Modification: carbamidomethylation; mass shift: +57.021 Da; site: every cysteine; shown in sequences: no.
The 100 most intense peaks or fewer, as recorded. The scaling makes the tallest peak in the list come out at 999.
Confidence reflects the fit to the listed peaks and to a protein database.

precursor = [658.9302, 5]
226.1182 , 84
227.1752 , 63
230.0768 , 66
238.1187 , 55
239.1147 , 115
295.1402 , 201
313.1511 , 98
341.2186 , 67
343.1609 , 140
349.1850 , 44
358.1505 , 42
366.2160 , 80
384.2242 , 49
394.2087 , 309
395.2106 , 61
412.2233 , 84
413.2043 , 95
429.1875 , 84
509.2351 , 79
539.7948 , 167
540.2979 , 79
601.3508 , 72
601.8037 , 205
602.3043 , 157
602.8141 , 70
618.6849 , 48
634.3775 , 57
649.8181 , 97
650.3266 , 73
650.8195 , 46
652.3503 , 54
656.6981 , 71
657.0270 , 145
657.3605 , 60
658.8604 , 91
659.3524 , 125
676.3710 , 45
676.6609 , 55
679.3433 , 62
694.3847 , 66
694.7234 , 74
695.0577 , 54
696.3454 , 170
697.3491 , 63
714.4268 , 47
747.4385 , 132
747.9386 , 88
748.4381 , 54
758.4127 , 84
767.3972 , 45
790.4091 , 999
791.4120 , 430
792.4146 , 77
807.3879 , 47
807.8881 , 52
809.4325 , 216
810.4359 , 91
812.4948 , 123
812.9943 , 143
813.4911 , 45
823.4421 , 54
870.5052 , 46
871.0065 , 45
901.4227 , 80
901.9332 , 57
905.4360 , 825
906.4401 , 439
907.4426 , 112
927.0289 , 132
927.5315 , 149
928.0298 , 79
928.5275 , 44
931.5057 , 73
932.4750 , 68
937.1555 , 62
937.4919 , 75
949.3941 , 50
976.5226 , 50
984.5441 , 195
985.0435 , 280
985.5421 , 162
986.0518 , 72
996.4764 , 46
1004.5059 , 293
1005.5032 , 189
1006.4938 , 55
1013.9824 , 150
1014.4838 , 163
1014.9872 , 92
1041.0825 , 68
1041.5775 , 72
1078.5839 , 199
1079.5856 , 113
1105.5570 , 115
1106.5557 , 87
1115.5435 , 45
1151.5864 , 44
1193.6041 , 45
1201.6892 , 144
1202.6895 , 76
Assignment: GYHAPVALLNDIPQSTEQYDPFAEHRPPK (prob. 0.99)
Modifications: none
Chemical formula: C149H220N40O45
Calculated monoisotopic mass: 3289.6156 Da
Share of listed intensity explained: 17%
Bond coverage: 12 of 28
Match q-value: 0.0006
Source protein: Splicing factor 3B subunit 1 (SF3B1, O75533)
Precursor neutral mass: 3289.615 Da
Peptide ends: one end was not made by the enzyme
Order taken from the database: G1-H3, P5-A7, L9-D11, P13-Q14, S15-T16, E17-Y19, P21-E24, H25-R26, P27-K29
Assignments:
mz,ion
809.4325,b8
1078.5839,y9
696.3454,b7
539.7948,y9 2+
1014.4838,y17 2+ iso1
1013.9824,y17 2+
1079.5856,y9 iso1
1014.9872,y17 2+ iso2
810.4359,b8 iso1
429.1875,b4
901.4227,y15 2+
540.2979,y9 2+ iso1
341.2186,y3
697.3491,b7 iso1
634.3775,y5
807.8881,y13 2+ iso1
807.3879,y13 2+
1193.6041,y10
1151.5864,b11
358.1505,b3

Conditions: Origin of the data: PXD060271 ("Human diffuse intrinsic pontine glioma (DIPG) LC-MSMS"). Source species: Homo sapiens. For digestion, trypsin was used. Instrument: Q Exactive HF; fragmentation: HCD.